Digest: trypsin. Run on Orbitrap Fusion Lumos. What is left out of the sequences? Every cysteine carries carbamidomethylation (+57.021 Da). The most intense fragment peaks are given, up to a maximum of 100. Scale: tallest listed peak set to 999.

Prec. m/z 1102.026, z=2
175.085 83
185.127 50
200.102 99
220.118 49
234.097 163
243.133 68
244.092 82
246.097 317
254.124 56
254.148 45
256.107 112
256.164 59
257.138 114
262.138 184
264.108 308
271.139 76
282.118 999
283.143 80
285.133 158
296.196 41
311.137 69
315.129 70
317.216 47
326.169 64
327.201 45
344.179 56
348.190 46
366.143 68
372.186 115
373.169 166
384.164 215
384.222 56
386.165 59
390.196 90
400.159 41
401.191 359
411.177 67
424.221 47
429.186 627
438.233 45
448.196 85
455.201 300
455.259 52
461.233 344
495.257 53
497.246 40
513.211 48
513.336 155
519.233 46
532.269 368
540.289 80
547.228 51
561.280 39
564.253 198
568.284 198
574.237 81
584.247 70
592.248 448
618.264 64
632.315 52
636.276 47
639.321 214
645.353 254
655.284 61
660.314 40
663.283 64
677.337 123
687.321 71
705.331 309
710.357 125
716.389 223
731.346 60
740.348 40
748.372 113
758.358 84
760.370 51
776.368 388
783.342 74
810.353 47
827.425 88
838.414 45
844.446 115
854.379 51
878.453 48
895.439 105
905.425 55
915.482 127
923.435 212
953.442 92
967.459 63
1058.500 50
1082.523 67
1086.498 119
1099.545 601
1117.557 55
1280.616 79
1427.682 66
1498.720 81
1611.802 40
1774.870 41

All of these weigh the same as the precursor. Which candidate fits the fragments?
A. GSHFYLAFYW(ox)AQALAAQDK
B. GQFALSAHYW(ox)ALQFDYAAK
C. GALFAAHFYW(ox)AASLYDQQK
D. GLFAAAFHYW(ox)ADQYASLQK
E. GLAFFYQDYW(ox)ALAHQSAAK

A

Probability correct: 0.90
Matched peaks:
y2: 262.138
y3: 390.196
y4: 461.233
y5: 532.269
y6: 645.353
y7: 716.389
y8: 844.446
y9: 915.482
y10: 1117.557
y11: 1280.616
y12: 1427.682
y13: 1498.720
y14: 1611.802
y15: 1774.870
b3: 282.118
b4: 429.186
b5: 592.248
b6: 705.331
b7: 776.368
b8: 923.435
b9: 1086.498
y3-H2O: 372.186
y3-NH3: 373.169
y8-NH3: 827.425
y10-H2O: 1099.545
b3-H2O: 264.108
b4-H2O: 411.177
b5-H2O: 574.237
b6-H2O: 687.321
b7-H2O: 758.358
b8-H2O: 905.425
a3: 254.124
a4: 401.191
a5: 564.253
a6: 677.337
a7: 748.372
a8: 895.439
a9: 1058.500
internal LA: 185.127
internal AQ: 200.102
internal QD: 244.092
internal ALA: 256.164
internal HF-CO: 257.138
internal AQA: 271.139
internal FY-CO: 283.143
internal HF: 285.133
internal FY: 311.137
internal AQD: 315.129
internal ALAA: 327.201
internal YLA: 348.190
internal YW(ox): 366.143
internal AQAL: 384.222
internal AAQD: 386.165
internal FYL: 424.221
internal HFY: 448.196
internal FYLA: 495.257
internal FYW(ox): 513.211
internal HFYL: 561.280
internal AFYW(ox): 584.247